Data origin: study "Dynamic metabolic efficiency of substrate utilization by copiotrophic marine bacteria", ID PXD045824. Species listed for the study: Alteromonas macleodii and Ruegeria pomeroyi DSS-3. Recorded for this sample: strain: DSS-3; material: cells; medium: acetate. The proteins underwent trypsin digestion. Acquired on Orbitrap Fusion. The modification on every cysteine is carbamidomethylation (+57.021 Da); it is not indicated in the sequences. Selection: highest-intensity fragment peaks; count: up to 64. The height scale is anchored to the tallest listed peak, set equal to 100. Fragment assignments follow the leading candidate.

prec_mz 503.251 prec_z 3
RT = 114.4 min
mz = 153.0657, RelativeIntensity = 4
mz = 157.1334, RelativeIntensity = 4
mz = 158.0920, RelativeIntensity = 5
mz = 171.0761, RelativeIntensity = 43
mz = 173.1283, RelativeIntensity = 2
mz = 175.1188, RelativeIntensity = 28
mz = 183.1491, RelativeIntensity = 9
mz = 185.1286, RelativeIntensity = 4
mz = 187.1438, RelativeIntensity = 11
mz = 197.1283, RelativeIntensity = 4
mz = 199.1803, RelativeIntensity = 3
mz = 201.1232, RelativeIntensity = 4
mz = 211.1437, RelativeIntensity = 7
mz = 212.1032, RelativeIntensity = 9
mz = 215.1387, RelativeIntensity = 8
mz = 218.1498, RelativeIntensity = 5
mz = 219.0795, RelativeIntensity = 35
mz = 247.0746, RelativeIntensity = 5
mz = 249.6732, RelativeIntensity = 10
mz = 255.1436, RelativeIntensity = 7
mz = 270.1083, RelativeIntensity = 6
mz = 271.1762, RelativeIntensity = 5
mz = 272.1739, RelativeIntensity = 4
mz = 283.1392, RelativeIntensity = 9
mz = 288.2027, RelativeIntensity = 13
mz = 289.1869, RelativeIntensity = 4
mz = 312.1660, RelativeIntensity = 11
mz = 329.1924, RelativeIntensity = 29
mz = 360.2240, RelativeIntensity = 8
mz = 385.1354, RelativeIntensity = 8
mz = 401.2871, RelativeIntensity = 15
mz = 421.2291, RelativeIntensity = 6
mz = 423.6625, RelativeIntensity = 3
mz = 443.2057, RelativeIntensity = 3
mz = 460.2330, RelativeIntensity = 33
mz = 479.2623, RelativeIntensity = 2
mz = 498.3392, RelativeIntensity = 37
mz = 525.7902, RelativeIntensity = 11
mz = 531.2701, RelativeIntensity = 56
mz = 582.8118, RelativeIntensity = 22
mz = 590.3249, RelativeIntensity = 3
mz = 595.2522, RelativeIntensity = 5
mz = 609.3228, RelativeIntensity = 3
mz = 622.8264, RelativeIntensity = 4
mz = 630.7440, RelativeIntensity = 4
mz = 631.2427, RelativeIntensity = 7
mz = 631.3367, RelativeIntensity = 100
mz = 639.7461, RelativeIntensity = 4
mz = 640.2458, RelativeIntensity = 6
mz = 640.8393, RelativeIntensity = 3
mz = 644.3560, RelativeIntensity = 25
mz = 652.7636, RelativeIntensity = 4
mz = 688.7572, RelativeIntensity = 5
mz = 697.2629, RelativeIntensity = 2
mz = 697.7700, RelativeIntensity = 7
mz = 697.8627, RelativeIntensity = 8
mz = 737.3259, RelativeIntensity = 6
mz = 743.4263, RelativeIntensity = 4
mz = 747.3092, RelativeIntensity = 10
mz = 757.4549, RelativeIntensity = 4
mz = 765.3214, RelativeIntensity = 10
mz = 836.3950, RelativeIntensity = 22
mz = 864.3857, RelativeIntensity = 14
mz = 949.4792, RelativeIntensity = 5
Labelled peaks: none
Proposed sequence: no reliable match